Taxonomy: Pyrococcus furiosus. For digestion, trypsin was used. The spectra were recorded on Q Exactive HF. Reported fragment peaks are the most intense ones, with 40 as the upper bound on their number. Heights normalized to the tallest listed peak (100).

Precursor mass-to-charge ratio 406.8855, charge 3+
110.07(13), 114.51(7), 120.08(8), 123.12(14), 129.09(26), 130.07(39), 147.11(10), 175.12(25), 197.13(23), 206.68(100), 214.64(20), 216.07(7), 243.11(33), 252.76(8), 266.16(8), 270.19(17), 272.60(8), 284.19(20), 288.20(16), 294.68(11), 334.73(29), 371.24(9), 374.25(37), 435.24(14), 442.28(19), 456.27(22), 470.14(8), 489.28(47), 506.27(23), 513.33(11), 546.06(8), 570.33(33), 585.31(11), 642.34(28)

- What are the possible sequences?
  #1 RIWEGAAM[Oxidation]IR 0.99

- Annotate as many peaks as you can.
  y1 175.12 | b2 270.19 | y2 288.20 | y3-CH4SO 371.24 | y3 435.24 | y4-CH4SO 442.28 | b3 456.27 | y4 506.27 | y6-CH4SO 570.33 | b4 585.31 | b5 642.34

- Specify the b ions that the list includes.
  b2, b3, b4 and b5.

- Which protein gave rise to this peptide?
  Pyridoxal 5'-phosphate synthase subunit PdxS (pdxS, Q8U0Q6), residues 144 to 153.

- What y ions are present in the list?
  y1, y2, y3 and y4.

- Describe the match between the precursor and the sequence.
  Error in ppm: +0.6 (calculated m/z 406.8852).